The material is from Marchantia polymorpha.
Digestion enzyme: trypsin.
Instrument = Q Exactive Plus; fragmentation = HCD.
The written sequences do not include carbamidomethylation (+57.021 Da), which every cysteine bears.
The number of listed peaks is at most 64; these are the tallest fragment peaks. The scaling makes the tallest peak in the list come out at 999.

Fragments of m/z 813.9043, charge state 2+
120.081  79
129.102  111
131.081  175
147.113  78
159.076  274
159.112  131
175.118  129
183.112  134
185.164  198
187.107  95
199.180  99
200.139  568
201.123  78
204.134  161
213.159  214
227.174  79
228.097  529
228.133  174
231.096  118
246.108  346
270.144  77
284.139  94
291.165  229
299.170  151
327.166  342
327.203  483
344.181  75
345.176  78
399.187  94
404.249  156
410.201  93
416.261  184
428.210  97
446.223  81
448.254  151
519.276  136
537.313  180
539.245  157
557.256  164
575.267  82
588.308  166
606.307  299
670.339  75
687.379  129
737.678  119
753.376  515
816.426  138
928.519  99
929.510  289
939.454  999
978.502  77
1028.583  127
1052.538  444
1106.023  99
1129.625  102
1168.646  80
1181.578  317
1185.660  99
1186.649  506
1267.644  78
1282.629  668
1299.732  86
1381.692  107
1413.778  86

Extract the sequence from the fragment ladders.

The neutral mass is 1625.794 Da for the 2+ precursor at m/z 813.9043.

y series | from C-terminus | start H2O + H+ (19.018):
y1 147.113: +128.095 = K
y2 204.134: +57.021 = G
y3 291.165: +87.031 = S
y4 404.249: +113.084 = L/I
y5 519.276: +115.027 = D
y6 606.307: +87.031 = S
y7 753.376: +147.069 = F
y8 939.454: +186.078 = W
y9 1052.538: +113.084 = L/I
y10 1181.578: +129.040 = E
y11 1282.629: +101.051 = T
y12 1381.692: +99.063 = V
Whole peptide (MH+) minus the last y ion: 245.11 = an open gap

From a start of one proton (1.007), the b ions read from the N-terminal end:
b2 159.076: +158.069 = a gap that fits A + S, or G + T (order open)
b3 246.108: +87.032 = S
b4 345.176: +99.068 = V
b5 446.223: +101.047 = T
b6 575.267: +129.044 = E

Partial sequence: {158.069}SVTELWFSDLSGK. Read L as L or I.

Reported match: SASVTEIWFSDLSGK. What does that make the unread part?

Gap 158.069 -> SA (158.069)
Its calculated mass is 1625.794 Da, and the precursor gives 1625.794.

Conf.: 0.99
Matched peaks:
immonium F	120.081
y1-H2O+	129.102
a2+	131.081
y1+	147.113
b2+	159.076
internal-VT-H2O	183.112
y2-NH3+	187.107
internal-VT	201.123
y2+	204.134
b3-H2O+	228.097
internal-TE	231.096
b3+	246.108
y3+	291.165
b4-H2O+	327.166
internal-TEI	344.181
b4+	345.176
y4+	404.249
b5-H2O+	428.210
b5+	446.223
y5+	519.276
b6-H2O+	557.256
b6+	575.267
y6+	606.307
b7-H2O+	670.339
y7+	753.376
y8+	939.454
y9+	1052.538
y10+	1181.578
y11+	1282.629
y12+	1381.692
Probably mixed in: IVNIGTVLQVGDGIAR (2+, m/z 812.97): y1+ 175.118, b2+ 213.159, b3+ 327.203, y4+ 416.261, y6+ 588.308, y7+ 687.379, y9+ 928.519, y12+ 1185.660